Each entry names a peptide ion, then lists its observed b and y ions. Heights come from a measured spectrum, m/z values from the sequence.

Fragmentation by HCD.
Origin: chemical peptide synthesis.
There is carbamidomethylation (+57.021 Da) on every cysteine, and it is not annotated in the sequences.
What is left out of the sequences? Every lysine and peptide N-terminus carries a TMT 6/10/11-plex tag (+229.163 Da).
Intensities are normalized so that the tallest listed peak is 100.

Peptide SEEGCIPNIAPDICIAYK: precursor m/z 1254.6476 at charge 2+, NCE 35
317.202[6] (b1)
376.276[30] (y1)
446.245[12] (b2)
539.339[29] (y2)
575.287[20] (b3)
610.376[31] (y3)
632.309[11] (b4)
723.460[12] (y4)
792.340[100] (b5)
883.491[21] (y5)
905.424[94] (b6)
996.575[28] (y6)
1002.476[4] (b7)
1111.602[4] (y7)
1116.519[32] (b8)
1208.655[79] (y8)
1229.603[31] (b9)
1279.692[39] (y9)
1300.641[33] (b10)
1392.776[9] (y10)
1506.819[5] (y11)
1512.720[8] (b12)
1603.872[56] (y12)
1625.804[2] (b13)
1716.956[3] (y13)
1934.008[2] (y15)

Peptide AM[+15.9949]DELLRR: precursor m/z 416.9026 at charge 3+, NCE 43
166.114[3] (y2 2+)
175.119[100] (y1)
222.656[6] (y3 2+)
279.198[49] (y4 2+)
301.207[43] (b1)
331.220[4] (y2)
343.719[76] (y5 2+)
401.233[10] (y6 2+)
444.304[6] (y3)
448.243[4] (b2)
557.388[2] (y4)
563.270[6] (b3)
686.431[2] (y5)
692.312[1] (b4)

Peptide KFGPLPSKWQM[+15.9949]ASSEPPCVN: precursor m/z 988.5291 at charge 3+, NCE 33
133.061[5] (y1)
232.129[5] (y2)
294.218[1] (b1 2+)
367.752[1] (b2 2+)
392.160[3] (y3)
396.263[3] (b3 2+)
444.789[1] (b4 2+)
489.213[15] (y4)
501.331[14] (b5 2+)
586.265[100] (y5)
587.428[11] (b1)
734.497[5] (b2)
772.002[7] (b8 2+)
791.518[3] (b3)
865.042[6] (b9 2+)
929.071[12] (b10 2+)
1001.655[8] (b5)
1038.108[5] (b12 2+)
1081.624[6] (b13 2+)
1125.140[6] (b14 2+)
1189.661[42] (b15 2+)
1238.187[1] (b16 2+)

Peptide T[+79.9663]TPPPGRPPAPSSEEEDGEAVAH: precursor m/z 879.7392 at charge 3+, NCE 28
156.077[100] (y1)
227.114[64] (y2)
326.182[9] (y3)
397.219[10] (y4)
411.184[28] (b1)
508.760[17] (b7 2+)
512.232[20] (b2)
583.283[15] (y6)
641.331[17] (b10 2+)
698.310[3] (y7)
811.352[5] (y16 2+)
841.411[54] (b14 2+)
905.932[9] (b15 2+)
966.440[2] (y19 2+)
970.454[10] (b16 2+)
1014.966[5] (y20 2+)
1016.513[5] (b7)
1027.967[32] (b17 2+)
1056.478[8] (b18 2+)
1063.493[42] (y21 2+)
1114.017[17] (y22 2+)
1120.999[15] (b19 2+)
1156.518[28] (b20 2+)
1206.052[36] (b21 2+)
1241.570[36] (b22 2+)
1356.555[2] (y13)
1621.698[3] (y16)

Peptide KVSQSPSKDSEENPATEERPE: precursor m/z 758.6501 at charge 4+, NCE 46
148.060[4] (y1)
245.113[100] (y2)
294.218[37] (b1 2+)
343.752[18] (b2 2+)
387.268[43] (b3 2+)
401.214[46] (y3)
451.297[38] (b4 2+)
494.813[27] (b5 2+)
530.257[58] (y4)
543.340[5] (b6 2+)
549.001[17] (b9 3+)
578.012[5] (b10 3+)
586.856[5] (b7 2+)
587.428[44] (b1)
621.026[14] (b11 3+)
659.299[15] (y5)
664.040[16] (b12 3+)
686.497[12] (b2)
702.055[18] (b13 3+)
760.347[37] (y6)
773.529[12] (b3)
822.998[7] (b9 2+)
831.384[21] (y7)
901.587[15] (b4)
928.437[51] (y8)
930.445[6] (y14 2+)
988.619[12] (b5)
1042.480[16] (y9)
1052.578[5] (b13 2+)
1171.523[9] (y10)
1387.597[11] (y12)

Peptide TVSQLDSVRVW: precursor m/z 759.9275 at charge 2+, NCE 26
331.218[17] (b1)
430.286[18] (b2)
460.267[5] (y3)
517.318[8] (b3)
608.348[51] (b9 2+)
645.377[15] (b4)
646.367[82] (y5)
657.883[35] (b10 2+)
758.461[15] (b5)
761.394[10] (y6)
873.488[100] (b6)
874.478[26] (y7)
960.520[11] (b7)
1002.537[5] (y8)
1059.588[7] (b8)
1089.569[28] (y9)
1188.637[24] (y10)

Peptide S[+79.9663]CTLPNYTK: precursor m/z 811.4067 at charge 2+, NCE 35
376.276[32] (y1)
397.169[17] (b1)
426.245[2] (y5 2+)
477.323[22] (y2)
557.199[1] (b2)
640.387[14] (y3)
658.247[2] (b3)
754.430[9] (y4)
851.482[100] (y5)
964.567[10] (y6)
982.427[1] (b6)
1065.614[5] (y7)
1225.645[6] (y8)

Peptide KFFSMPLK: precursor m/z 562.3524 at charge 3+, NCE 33
293.710[29] (y3 2+)
294.218[18] (b1 2+)
359.230[3] (y4 2+)
367.752[16] (b2 2+)
376.276[25] (y1)
441.286[32] (b3 2+)
484.802[72] (b4 2+)
489.360[14] (y2)
550.322[88] (b5 2+)
586.413[100] (y3)
587.428[29] (b1)
598.849[4] (b6 2+)
655.391[7] (b7 2+)
717.453[11] (y4)
734.497[1] (b2)
804.485[14] (y5)
881.565[2] (b3)
951.553[5] (y6)
968.597[5] (b4)
1098.622[3] (y7)
1099.637[9] (b5)

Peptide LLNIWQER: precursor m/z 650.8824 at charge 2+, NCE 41
175.119[76] (y1)
304.162[9] (y2)
343.254[54] (b1)
432.220[8] (y3)
456.338[31] (b2)
570.381[100] (b3)
618.299[11] (y4)
683.465[39] (b4)
731.383[6] (y5)
845.426[9] (y6)
869.545[7] (b5)
958.510[13] (y7)
997.603[2] (b6)